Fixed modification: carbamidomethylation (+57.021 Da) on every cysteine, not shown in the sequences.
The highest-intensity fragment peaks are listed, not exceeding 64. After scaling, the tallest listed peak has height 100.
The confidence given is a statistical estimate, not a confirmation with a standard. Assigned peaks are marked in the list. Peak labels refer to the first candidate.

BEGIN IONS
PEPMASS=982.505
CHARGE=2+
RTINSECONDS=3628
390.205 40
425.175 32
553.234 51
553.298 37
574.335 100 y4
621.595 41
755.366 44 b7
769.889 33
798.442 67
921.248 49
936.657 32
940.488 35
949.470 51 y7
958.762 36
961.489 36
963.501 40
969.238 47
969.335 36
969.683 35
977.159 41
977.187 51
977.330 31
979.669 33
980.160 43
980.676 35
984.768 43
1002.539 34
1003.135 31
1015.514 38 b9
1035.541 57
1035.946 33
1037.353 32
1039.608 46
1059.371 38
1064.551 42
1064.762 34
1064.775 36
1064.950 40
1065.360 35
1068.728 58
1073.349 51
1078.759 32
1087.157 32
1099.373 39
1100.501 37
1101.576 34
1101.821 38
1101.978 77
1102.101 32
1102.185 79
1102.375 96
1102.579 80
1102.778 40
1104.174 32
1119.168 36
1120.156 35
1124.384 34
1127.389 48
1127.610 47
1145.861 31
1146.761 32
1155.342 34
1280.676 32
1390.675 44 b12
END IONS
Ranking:
- RADPLSDFIPYDWQIK	possible

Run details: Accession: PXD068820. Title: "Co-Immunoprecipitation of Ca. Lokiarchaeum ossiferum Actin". Sample source (organism): Candidatus Lokiarchaeum ossiferum. The study asks which proteins interact with the archaeal actin homologue (Lokiactin) in the Asgard archaeon Candidatus Lokiarchaeum ossiferum, as part of work on actin-dependent protrusion dynamics and crawling motility. Formaldehyde-crosslinked enrichment cultures were lysed, and Lokiactin complexes were immunoprecipitated with an anti-Lokiactin antibody, with IgG beads as the negative control, in replicate pull-downs. The sample: material: formaldehyde-crosslinked cell lysate; treatment: IgG beads (control); extract: immunoprecipitation, on-bead digest. The digestion used trypsin. The instrument used was timsTOF HT.